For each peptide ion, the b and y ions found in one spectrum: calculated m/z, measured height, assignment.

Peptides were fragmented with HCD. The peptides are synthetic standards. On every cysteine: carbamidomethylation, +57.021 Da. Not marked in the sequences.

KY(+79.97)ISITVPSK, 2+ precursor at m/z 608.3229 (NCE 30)
147.113: 10.00 [y1]
234.145: 13.00 [y2]
331.198: 100.00 [y3]
372.132: 7.00 [b2]
393.694: 1.00 [b6^2]
430.266: 5.00 [y4]
485.216: 5.00 [b3]
531.314: 6.00 [y5]
572.248: 4.00 [b4]
644.398: 2.00 [y6]
685.332: 9.00 [b5]
731.430: 5.00 [y7]
786.380: 7.00 [b6]
844.514: 5.00 [y8]
885.448: 26.00 [b7]
1069.533: 1.00 [b9]
1087.543: 5.00 [y9]

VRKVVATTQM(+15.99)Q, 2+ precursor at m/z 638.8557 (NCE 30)
147.076: 30.00 [y1]
256.177: 6.00 [b2]
294.112: 100.00 [y2]
384.272: 8.00 [b3]
422.170: 14.00 [y3]
483.340: 18.01 [b4]
492.303: 24.00 [b9^2]
523.218: 14.00 [y4]
565.821: 58.01 [b10^2]
582.409: 56.01 [b5]
624.266: 10.00 [y5]
653.446: 37.99 [b6]
695.303: 12.00 [y6]
754.493: 28.00 [b7]
794.371: 6.00 [y7]
855.541: 28.00 [b8]
983.600: 77.98 [b9]
1021.535: 6.00 [y9]
1130.635: 22.00 [b10]

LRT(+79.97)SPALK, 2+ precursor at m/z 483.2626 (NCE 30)
147.113: 100.00 [y1]
260.197: 38.99 [y2]
270.192: 10.00 [b2]
318.149: 4.00 [b5^2]
331.234: 6.00 [y3]
353.668: 6.00 [b6^2]
426.721: 6.00 [y7^2]
428.287: 17.00 [y4]
451.206: 18.99 [b3]
515.319: 18.99 [y5]
538.238: 8.00 [b4]
635.291: 2.00 [b5]
696.333: 2.00 [y6]
706.328: 100.00 [b6]
819.412: 75.98 [b7]
852.434: 1.00 [y7]

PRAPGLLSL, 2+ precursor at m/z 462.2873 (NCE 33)
132.102: 32.01 [y1]
219.134: 62.99 [y2]
254.161: 8.00 [b2]
296.682: 4.00 [b6^2]
325.198: 3.00 [b3]
332.218: 2.00 [y3]
353.224: 3.00 [b7^2]
396.740: 8.00 [b8^2]
479.272: 18.99 [b5]
592.357: 100.00 [b6]
705.441: 52.00 [b7]
792.473: 12.00 [b8]

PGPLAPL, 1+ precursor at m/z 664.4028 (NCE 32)
155.081: 8.00 [b2]
229.155: 14.00 [y2]
252.134: 8.00 [b3]
300.192: 5.00 [y3]
365.218: 31.01 [b4]
436.255: 100.00 [b5]
510.329: 5.00 [y5]
533.308: 4.00 [b6]

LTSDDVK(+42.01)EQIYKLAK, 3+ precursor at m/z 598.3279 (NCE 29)
147.113: 6.00 [y1]
215.139: 14.00 [b2]
218.150: 4.00 [y2]
331.234: 4.00 [y3]
459.329: 2.00 [y4]
581.845: 8.00 [y9^2]
622.392: 6.00 [y5]
631.379: 7.00 [y10^2]
688.893: 11.00 [y11^2]
735.476: 3.00 [y6]
746.406: 12.00 [y12^2]
789.922: 100.00 [y13^2]
840.446: 52.98 [y14^2]
863.535: 4.00 [y7]
992.578: 8.00 [y8]
1162.683: 8.00 [y9]